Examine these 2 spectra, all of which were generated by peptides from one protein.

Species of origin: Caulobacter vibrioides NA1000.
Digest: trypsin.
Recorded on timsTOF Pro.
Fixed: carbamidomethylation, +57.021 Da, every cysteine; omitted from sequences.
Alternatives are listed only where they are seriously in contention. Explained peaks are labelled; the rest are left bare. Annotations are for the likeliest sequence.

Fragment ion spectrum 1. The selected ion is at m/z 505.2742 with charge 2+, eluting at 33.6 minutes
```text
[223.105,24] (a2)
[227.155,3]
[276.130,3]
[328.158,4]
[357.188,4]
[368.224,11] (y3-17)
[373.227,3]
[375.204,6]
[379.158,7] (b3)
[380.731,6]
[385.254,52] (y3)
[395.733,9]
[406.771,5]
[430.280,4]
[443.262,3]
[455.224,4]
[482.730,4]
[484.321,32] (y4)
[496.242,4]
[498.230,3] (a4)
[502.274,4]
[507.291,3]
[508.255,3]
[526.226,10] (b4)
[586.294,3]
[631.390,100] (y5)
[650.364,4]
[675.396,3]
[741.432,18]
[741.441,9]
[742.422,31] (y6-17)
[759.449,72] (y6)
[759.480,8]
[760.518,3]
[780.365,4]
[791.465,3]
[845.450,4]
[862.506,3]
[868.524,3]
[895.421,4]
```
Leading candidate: SYQFVPIR
Chance of being right: 99%

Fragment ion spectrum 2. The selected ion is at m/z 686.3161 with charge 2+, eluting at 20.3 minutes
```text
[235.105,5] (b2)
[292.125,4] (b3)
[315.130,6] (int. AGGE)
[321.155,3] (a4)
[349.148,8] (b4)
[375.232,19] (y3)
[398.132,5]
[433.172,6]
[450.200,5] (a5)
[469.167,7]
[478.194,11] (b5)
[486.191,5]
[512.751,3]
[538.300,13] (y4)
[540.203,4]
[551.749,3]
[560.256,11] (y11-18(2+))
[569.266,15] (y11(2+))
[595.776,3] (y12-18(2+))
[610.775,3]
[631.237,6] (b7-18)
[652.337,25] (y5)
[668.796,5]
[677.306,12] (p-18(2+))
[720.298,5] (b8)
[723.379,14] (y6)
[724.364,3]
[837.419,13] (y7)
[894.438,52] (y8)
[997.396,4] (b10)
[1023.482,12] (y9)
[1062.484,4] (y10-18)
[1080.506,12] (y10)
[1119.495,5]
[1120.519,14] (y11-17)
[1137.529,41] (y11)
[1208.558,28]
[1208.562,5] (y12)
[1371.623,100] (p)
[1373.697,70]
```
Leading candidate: YAGGEGNANYSIR
Chance of being right: 99%

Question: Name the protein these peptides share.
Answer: TonB-dependent receptor (CCNA_03248, A0A0H3CB68).

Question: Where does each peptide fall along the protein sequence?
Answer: YAGGEGNANYSIR (96-108), SYQFVPIR (265-272).

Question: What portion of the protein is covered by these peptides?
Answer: Residues covered: 21; residues in the protein: 837; coverage: 3%.